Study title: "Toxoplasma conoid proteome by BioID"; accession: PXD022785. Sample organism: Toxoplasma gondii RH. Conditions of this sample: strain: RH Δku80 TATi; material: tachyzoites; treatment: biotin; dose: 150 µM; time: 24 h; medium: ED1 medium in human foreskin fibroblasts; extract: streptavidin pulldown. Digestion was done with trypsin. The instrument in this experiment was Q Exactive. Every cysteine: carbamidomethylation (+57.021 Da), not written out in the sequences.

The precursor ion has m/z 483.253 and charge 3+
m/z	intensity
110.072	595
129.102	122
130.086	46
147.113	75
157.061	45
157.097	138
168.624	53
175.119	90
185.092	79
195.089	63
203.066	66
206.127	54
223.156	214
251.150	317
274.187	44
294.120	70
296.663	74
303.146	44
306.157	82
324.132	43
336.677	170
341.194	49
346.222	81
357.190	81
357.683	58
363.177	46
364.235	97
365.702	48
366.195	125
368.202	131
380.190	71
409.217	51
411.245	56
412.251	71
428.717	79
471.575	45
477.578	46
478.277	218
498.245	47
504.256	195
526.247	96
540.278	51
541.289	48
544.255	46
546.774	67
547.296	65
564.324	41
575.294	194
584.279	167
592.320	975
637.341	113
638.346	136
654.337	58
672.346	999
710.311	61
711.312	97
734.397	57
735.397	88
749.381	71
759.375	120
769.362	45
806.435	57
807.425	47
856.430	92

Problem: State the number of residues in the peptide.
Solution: 13 residues long.

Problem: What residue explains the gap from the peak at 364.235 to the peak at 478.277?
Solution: The distance between the peaks is 114.042, which fits the residue mass of asparagine (N), 114.043.

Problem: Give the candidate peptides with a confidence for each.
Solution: HLINNPSPAHGYK (prob. 0.99)

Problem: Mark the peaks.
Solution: 147.113 (y(1)); 504.256 (y(4)); 575.294 (y(5)); 672.346 (y(6)); 336.677 (y(6)^2+); 759.375 (y(7)); 380.190 (y(7)^2+); 856.430 (y(8)); 428.717 (y(8)^2+); 251.150 (b(2)); 364.235 (b(3)); 478.277 (b(4)); 592.320 (b(5)); 296.663 (b(5)^2+); 129.102 (y(1)-H2O); 130.086 (y(1)-NH3); 346.222 (b(3)-H2O); 223.156 (a(2)); 564.324 (a(5)); 477.578 (p-NH3^3+); 157.097 (internal PS-CO); 185.092 (internal PS); 195.089 (internal HG); 306.157 (internal PAH); 363.177 (internal PAHG); 110.072 (immonium H)

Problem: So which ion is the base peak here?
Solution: The signal at m/z 672.346 is annotated y(6): the last 6 residues (PAHGYK), charge 1+.

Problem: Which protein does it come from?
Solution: Nucleoside-triphosphatase 1 (NTP3, Q27893), residues 208 to 220 (other genes whose proteins hold it: 3).

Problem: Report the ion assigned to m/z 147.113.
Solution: m/z 147.113 = y(1); the last residue (K), charge 1+.